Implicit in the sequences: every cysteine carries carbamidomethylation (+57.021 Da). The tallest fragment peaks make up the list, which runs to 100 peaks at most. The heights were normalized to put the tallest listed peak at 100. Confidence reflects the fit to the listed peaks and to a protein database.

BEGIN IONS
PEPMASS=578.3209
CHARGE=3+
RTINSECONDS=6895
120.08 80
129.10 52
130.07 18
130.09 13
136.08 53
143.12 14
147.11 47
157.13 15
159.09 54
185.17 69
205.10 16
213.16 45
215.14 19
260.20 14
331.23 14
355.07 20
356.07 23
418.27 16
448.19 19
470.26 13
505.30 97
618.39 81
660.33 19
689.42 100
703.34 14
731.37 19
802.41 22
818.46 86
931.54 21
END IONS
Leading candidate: LVFGQDAAIEALSSAIK - confident, 99%
Modified residues: none
Formula: C78H129N19O25
Precursor mass error: +0.1 ppm
Explained intensity: 76%
Cleavages seen: 12 of 16
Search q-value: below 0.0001
From protein: ATP-dependent Clp protease, ATP-binding subunit clpA (Pden_3812, A1B8N4)
Protein positions: 468-484
Organism: Paracoccus denitrificans
Stretches of unproven order: L1-V2, F3-D6
Fragment annotation:
| m/z | ion |
|---|---|
| 120.08 | F immonium |
| 129.10 | y1-H2O |
| 130.09 | y1-NH3 |
| 147.11 | y1 |
| 185.17 | a2 |
| 205.10 | int. FG |
| 213.16 | b2 |
| 260.20 | y2 |
| 331.23 | y3 |
| 418.27 | y4 |
| 505.30 | y5 |
| 618.39 | y6 |
| 660.33 | b6 |
| 689.42 | y7 |
| 731.37 | b7 |
| 802.41 | b8 |
| 818.46 | y8 |
| 931.54 | y9 |

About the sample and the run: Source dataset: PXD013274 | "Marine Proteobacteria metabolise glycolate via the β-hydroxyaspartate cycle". The biological source of the sample is Paracoccus denitrificans PD1222. Recorded for this sample: strain: PD1222; material: cells; time: mid-exponential phase; extract: SDS lysate, tryptic peptides (SP3). The digest was prepared with trypsin. What were the spectra measured on? Q Exactive.